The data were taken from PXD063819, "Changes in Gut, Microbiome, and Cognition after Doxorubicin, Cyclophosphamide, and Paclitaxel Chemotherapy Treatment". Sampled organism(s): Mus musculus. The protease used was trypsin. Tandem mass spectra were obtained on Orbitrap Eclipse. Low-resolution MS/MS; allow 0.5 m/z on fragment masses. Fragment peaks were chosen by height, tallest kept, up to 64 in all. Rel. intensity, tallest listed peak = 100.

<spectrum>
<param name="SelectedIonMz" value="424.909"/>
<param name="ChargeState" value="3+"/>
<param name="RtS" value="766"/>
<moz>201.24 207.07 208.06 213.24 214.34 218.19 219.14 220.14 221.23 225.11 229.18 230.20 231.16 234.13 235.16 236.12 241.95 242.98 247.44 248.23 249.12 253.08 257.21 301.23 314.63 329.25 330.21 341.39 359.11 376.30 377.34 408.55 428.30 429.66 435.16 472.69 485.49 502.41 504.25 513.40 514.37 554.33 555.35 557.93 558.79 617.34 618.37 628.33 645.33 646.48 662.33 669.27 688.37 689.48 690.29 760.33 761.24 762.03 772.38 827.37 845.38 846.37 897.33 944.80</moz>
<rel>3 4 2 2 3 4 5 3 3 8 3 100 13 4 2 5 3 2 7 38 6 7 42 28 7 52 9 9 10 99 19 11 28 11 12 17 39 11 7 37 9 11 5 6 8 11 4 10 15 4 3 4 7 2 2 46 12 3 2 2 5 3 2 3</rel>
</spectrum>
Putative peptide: (+229.16)-VVGC(+57.02)DHK(+229.16)
Probability: 0.99
Formula: C49[13C]8H95N13[15N]2O15S
Calculated mass: 1271.7062 Da
Explained intensity: 55%
Bonds covered: 6 of 6
Neutral mass: 1271.705 Da
Order not fixed by the main ion series: none
Labelled peaks:
376.30	y1
329.25	b1
760.33	b5
257.21	y2^2
485.49	b3
513.40	y2
428.30	b2
301.23	a1
377.34	y1+i
472.69	y6^2
645.33	b4
761.24	b5+i
628.33	y3
514.37	y2+i
845.38	y5
646.48	b4+i
846.37	y5+i
827.37	y5-H2O